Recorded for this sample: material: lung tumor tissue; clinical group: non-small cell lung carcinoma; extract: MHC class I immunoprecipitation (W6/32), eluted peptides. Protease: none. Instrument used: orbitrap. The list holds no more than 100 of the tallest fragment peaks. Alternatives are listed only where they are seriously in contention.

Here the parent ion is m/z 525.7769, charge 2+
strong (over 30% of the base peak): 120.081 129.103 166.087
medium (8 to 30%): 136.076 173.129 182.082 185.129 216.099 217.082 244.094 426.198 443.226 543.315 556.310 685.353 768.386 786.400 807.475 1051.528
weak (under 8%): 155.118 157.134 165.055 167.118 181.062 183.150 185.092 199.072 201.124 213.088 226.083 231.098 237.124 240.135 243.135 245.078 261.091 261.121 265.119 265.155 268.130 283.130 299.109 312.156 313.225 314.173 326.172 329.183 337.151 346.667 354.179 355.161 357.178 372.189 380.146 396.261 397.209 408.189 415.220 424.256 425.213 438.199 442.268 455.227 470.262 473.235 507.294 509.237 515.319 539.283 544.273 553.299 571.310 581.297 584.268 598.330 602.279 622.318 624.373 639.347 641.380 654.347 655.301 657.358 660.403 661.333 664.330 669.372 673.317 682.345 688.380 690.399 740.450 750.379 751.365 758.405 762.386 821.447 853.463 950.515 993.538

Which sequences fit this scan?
{"NEKALETVF": 0.99}

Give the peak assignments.
* 166.087 = y1
* 265.155 = y2
* 244.094 = b2
* 372.189 = b3
* 443.226 = b4
* 556.310 = b5
* 685.353 = b6
* 786.400 = b7
* 226.083 = b2-H2O
* 354.179 = b3-H2O
* 355.161 = b3-NH3
* 425.213 = b4-H2O
* 426.198 = b4-NH3
* 539.283 = b5-NH3
* 768.386 = b7-H2O
* 216.099 = a2
* 657.358 = a6
* 758.405 = a7
* 157.134 = internal AL-CO
* 173.129 = internal TV-CO
* 185.129 = internal AL
* 201.124 = internal TV
* 213.088 = internal ET-H2O
* 231.098 = internal ET
* 243.135 = internal LE
* 313.225 = internal KAL
* 314.173 = internal ALE
* 329.183 = internal EKA
* 415.220 = internal ALET
* 442.268 = internal EKAL
* 120.081 = immonium F

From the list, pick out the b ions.
b2, b3, b4, b5, b6 and b7.